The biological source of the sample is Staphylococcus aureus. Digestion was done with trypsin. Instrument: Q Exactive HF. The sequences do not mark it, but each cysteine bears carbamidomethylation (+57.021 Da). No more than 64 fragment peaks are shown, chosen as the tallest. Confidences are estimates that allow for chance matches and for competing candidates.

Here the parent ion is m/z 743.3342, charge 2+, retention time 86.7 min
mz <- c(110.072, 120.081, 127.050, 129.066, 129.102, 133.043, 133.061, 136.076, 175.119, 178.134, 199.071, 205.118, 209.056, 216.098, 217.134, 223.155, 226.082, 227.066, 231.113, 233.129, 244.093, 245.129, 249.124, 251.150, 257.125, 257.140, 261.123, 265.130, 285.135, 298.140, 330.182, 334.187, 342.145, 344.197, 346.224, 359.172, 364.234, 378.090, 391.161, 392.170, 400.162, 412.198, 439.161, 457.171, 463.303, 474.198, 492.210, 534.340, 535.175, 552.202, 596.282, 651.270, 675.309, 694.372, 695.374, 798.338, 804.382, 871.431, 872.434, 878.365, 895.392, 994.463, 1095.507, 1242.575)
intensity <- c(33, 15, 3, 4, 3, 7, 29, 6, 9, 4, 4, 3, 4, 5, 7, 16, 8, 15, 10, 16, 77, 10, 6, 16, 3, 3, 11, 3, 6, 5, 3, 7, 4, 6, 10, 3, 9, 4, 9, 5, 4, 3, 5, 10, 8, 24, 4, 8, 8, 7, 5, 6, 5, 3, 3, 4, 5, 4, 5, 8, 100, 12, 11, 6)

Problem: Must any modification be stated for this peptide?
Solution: No reportable modification.

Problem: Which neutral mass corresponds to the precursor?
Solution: Neutral mass = 2 × (m/z − 1.00728) = 1484.654 Da.

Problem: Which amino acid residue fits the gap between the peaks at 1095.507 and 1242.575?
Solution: The difference is 147.068, which corresponds to phenylalanine (F), residue mass 147.068.

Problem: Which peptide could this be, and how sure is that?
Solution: DQFTVPFVCGCR
Certainty: 99%
Competing matches: -

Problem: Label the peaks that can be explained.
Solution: Imm-F 120.081, Imm-C(cam) 133.043, y(1) 175.119, a(2) 216.098, internal PF-CO 217.134, b(2)-H2O 226.082, b(2)-NH3 227.066, internal FT-H2O 231.113, b(2) 244.093, internal PF 245.129, internal FT 249.124, internal VPF 344.197, internal CGC 378.090, b(3) 391.161, y(3) 392.170, b(4)-H2O 474.198, b(4) 492.210, y(4)-NH3 535.175, y(4) 552.202, y(5) 651.270, y(6) 798.338, y(7)-NH3 878.365, y(7) 895.392, y(8) 994.463, y(9) 1095.507, y(10) 1242.575
Apparently also in the isolation window: HIIVACEGNPYVPVHFDASV/3 at m/z 742.03, with y(2) 205.118, b(2) 251.150, b(3) 364.234, b(4) 463.303, b(5) 534.340, y(6) 675.309, b(6) 694.372, y(8) 871.431